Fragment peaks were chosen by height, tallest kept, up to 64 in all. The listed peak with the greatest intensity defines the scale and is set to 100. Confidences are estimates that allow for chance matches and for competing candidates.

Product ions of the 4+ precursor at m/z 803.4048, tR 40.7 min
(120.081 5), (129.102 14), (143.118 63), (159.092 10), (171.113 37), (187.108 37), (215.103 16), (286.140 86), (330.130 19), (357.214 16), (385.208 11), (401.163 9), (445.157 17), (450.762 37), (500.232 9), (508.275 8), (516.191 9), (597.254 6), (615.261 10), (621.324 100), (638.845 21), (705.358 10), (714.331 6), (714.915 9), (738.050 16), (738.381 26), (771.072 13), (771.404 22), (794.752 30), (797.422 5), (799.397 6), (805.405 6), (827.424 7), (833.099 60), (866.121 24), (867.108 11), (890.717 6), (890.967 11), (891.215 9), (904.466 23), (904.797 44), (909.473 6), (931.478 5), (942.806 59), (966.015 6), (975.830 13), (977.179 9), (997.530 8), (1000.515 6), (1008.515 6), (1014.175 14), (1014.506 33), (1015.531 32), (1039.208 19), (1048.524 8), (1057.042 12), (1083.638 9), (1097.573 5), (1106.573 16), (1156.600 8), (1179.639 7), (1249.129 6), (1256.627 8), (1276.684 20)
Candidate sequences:
* GLDVDDVDAVVNFELPRDPEDYVHRIGR (99%)
Modified residues: none; Error: +5.0 ppm; Share of listed intensity explained: 80%; Bonds covered: 14 of 27; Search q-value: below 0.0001; Organism: Akkermansia muciniphila; Precursor neutral mass: 3209.590 Da
Fragment ions: 120.081 imm F; 143.118 a2; 171.113 b2; 187.108 DV-CO internal; 215.103 DV internal; 286.140 b3; 330.130 DVD internal; 357.214 a4; 385.208 b4; 445.157 DVDD internal; 450.762 y7²⁺; 500.232 b5; 508.275 y8²⁺; 597.254 b6-H2O; 615.261 b6; 621.324 y10²⁺; 714.331 b7; 738.050 y18³⁺; 738.381 y18³⁺ iso1; 771.072 y19³⁺; 771.404 y19³⁺ iso1; 794.752 y20³⁺; 805.405 y13²⁺; 833.099 y21³⁺; 866.121 y22³⁺; 904.466 y23³⁺; 904.797 y23³⁺ iso1; 942.806 y24³⁺; 975.830 y25³⁺; 997.530 y8-H2O; 1014.175 y26³⁺; 1014.506 y26³⁺ iso1; 1015.531 y8; 1048.524 y17-NH3²⁺; 1057.042 y17²⁺; 1097.573 y18-H2O²⁺; 1106.573 y18²⁺; 1249.129 y21²⁺

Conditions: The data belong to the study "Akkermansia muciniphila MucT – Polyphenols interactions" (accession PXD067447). Taxonomy: Akkermansia muciniphila ATCC BAA-835. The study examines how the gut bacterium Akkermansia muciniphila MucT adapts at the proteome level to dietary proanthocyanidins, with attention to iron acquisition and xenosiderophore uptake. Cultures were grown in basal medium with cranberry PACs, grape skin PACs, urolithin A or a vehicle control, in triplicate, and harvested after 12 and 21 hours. The digestion used trypsin. Spectra from Orbitrap Exploris 480, fragmentation method HCD.